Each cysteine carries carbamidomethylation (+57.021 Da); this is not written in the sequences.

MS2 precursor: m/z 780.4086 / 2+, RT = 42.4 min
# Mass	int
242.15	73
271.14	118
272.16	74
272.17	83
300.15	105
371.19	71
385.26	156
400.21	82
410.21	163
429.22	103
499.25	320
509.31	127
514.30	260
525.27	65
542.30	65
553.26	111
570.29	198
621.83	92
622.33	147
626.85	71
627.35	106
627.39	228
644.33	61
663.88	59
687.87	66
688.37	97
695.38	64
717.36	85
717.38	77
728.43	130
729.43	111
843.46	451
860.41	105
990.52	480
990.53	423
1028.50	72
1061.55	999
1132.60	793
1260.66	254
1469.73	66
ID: ADLQAAFDTIELPR
Match confidence: 0.99
Other possibilities: -
Monoisotopic mass: 1558.7991 Da
Precursor error: +2.3 ppm
Bond coverage: 10 of 13
From protein: Translocation and assembly module TamB C-terminal domain-containing protein (CCNA_01676, A0A0H3C8I6)
Protein's organism: Caulobacter vibrioides
Order not fixed by the main ion series: A1-L3, P13-R14
Ion assignments:
1061.55,y9
1132.60,y10
990.52,y8
843.46,y7
499.25,b5
514.30,y4
1260.66,y11
627.39,y5
570.29,b6
410.21,b4-18
385.26,y3
622.33,y11-17^2
728.43,y6
553.26,b6-17
300.15,b3
621.83,y11-18^2
717.36,b7
272.17,y2
272.16,a3
242.15,internal-LQ
1028.50,b10-18
542.30,a6

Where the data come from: Biological source: Caulobacter vibrioides NA1000. Sample details: strain: NA1000; material: whole cells. enzyme=trypsin. Recorded on timsTOF Pro.